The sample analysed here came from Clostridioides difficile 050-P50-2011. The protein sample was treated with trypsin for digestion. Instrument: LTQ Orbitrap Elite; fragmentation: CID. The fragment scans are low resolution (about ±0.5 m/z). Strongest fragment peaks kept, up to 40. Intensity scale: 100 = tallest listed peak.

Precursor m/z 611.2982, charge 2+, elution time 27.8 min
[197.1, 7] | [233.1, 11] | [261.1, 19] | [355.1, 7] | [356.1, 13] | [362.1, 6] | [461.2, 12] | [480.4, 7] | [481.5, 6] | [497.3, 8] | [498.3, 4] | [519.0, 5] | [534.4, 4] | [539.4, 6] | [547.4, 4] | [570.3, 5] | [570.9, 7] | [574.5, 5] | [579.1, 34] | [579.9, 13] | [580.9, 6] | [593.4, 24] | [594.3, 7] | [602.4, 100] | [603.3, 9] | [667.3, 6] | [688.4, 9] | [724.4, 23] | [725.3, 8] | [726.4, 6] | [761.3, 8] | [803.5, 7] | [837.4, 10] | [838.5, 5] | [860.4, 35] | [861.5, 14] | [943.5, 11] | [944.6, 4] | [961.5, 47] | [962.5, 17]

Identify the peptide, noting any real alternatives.
M(+15.99)LTGDNINTAR
Certainty: 0.99
Alternative assignments: none

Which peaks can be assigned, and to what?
{"y4": 461.2, "y5": 574.5, "y6": 688.4, "y7": 803.5, "y8": 860.4, "y9": 961.5, "b2": 261.1, "b3": 362.1, "b5": 534.4, "b7": 761.3, "y9-H2O": 943.5, "a2": 233.1, "precursor-H2O++": 602.4, "y8 isotope": 861.5, "y9-H2O isotope": 944.6, "y9 isotope": 962.5}

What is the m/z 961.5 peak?
m/z 961.5 corresponds to y9, i.e. the last 9 residues (TGDNINTAR), charge 1+.

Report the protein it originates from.
P-type Ca(2+) transporter (BN1095_260025, A0A069A961), residues 586 to 596; it is shared, with other genes numbering 3.

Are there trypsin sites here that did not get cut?
Missed cleavages: none.